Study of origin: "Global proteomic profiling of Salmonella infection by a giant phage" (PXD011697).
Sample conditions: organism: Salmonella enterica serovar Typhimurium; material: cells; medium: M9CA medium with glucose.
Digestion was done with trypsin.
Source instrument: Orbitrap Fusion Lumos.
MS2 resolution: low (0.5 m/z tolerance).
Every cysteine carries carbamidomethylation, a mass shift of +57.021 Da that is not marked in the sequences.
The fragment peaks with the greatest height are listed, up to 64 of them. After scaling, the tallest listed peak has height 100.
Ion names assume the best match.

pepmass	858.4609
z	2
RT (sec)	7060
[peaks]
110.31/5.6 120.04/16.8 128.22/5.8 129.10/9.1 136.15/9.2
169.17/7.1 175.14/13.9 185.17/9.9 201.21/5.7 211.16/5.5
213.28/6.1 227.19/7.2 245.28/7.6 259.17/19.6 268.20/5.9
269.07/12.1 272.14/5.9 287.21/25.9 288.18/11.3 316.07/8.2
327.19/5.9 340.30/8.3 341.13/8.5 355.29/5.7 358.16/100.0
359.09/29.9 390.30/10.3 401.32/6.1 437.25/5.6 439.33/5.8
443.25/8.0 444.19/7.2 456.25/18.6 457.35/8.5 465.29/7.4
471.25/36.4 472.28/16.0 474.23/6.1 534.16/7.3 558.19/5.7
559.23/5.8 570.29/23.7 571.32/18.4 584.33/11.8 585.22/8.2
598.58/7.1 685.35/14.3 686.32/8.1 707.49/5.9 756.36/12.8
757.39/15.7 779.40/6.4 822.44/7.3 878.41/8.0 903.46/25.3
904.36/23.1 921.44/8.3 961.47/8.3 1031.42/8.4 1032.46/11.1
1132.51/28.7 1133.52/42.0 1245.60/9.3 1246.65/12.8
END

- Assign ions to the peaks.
  175.14  y1
288.18  y2
456.25  y4
570.29  y5
756.36  y7
903.46  y8
1031.42  y9
1132.51  y10
1245.60  y11
287.21  b2
358.16  b3
471.25  b4
584.33  b5
439.33  y4-NH3
269.07  b2-H2O
259.17  a2
443.25  a4
341.13  y3-H2O or b3-NH3
685.35  y6 or b6
120.04  imm. F

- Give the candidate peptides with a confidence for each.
  1. (+26.02)-LM(+15.99)ALITQFADNPALR, 90%

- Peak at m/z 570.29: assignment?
  The peak at m/z 570.29 is assigned to y5, which represents the last 5 residues (NPALR), charge 1+.

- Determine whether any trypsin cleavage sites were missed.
  Missed sites: 0.

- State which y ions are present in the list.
  y1, y2, y4, y5, y7, y8, y9, y10 and y11.